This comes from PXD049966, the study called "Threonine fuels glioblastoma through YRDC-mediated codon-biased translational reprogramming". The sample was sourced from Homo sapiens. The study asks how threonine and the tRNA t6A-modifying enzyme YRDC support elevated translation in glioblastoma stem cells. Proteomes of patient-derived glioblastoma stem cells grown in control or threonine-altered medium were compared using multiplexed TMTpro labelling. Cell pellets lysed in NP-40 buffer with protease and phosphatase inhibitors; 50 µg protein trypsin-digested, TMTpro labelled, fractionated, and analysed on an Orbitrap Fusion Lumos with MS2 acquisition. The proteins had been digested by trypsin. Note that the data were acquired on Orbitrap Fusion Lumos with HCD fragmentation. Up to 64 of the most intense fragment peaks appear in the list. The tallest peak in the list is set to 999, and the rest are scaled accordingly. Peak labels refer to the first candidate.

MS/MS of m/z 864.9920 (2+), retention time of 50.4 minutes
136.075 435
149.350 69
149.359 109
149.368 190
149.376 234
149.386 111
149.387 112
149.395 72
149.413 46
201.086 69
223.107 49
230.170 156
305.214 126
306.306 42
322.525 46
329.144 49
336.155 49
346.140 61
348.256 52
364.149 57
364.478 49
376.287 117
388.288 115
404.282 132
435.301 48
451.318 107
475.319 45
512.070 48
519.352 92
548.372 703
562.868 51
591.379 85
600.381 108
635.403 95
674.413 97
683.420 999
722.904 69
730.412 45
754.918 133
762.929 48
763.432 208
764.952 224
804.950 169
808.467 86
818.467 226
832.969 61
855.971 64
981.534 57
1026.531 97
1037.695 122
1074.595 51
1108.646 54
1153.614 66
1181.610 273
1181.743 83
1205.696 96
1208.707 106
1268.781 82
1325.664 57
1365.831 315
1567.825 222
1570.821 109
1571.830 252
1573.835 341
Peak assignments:
y1 +K(tmtpro) 451.318
y2 +P 548.372
y4 +GK(tmtpro) 1037.695
y5^2 +S 562.868
y6 +G 1181.743
y6^2 591.379
y7 +S 1268.781
y8 +P 1365.831
y8^2 683.420
y9^2 +Y 764.952
y10^2 +S 808.467
b2 +(ac)-AS 201.086
b3 +Y 364.149
b9 1181.610
y8-H2O^2 674.413
b3-H2O 346.140
a3 336.155
a9 1153.614
internal PSGS 329.144
internal PSGSGK(tmtpro) 818.467
immonium Y 136.075
tag ion 305.214
Candidate: (ac)-ASYPSGSGK(tmtpro)PK(tmtpro) (confidence 0.99)
Modifications: acetylation on the N-terminus, a TMTpro tag on K9 and a TMTpro tag on K11; Formula: C65[13C]14H127N15[15N]4O23; Precursor error: -0.5 ppm; Share of listed intensity explained: 50%; Bonds covered: 9 of 10; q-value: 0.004; Source protein: AMP deaminase 2 (AMPD2, Q01433); Measured neutral mass: 1727.969 Da